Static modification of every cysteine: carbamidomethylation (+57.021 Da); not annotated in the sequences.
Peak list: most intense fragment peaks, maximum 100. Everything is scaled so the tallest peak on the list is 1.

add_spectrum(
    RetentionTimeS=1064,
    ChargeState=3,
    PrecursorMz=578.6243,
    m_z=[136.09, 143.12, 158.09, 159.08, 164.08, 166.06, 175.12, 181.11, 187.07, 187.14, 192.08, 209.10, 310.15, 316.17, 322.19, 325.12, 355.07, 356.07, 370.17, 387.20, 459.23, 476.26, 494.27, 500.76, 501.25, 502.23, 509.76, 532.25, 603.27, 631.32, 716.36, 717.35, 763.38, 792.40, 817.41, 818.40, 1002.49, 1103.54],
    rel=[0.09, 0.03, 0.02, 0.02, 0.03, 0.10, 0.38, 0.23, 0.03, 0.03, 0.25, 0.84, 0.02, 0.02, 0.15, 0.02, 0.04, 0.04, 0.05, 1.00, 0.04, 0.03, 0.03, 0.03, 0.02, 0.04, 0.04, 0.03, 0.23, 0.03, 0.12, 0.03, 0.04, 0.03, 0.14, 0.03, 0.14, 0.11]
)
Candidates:
1) AHLTAHTGQTITDPDR	secure
Molecular formula: C72H116N24O26 | Calculated monoisotopic mass: 1732.8493 Da | Precursor error: +1.0 ppm | Matched intensity: 81% | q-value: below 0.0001 | Taxon: Paracoccus denitrificans | Precursor neutral mass: 1732.851 Da | Order taken from the database: A1-H2, T4-A5, G8-Q9, P14-D15
Labelled peaks: 387.20 is y3, 209.10 is b2, 175.12 is y1, 181.11 is a2, 603.27 is y5, 322.19 is b3, 1002.49 is y9, 817.41 is y7, 716.36 is y6, 1103.54 is y10, 370.17 is y3-NH3, 502.23 is y4, 509.76 is b10++, 459.23 is b9++, 763.38 is y14++, 500.76 is b10-H2O++, 494.27 is b5, 476.26 is b5-H2O, 158.09 is y1-NH3, 316.17 is b6++, 159.08 is internal TG

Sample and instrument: The origin of the sample is Paracoccus denitrificans PD1222. Mid-exponential cells in minimal medium with succinate or glycolate; SDS lysis with heat and sonication, TCEP reduction, iodoacetamide alkylation, SP3 cleanup, trypsin digestion, C18 desalting; LC-MS/MS on Q Exactive. Sample conditions: strain: PD1222; material: cells; time: mid-exponential phase; extract: SDS lysate, tryptic peptides (SP3). Peptides were produced with trypsin as the protease. Analysis was carried out on Q Exactive.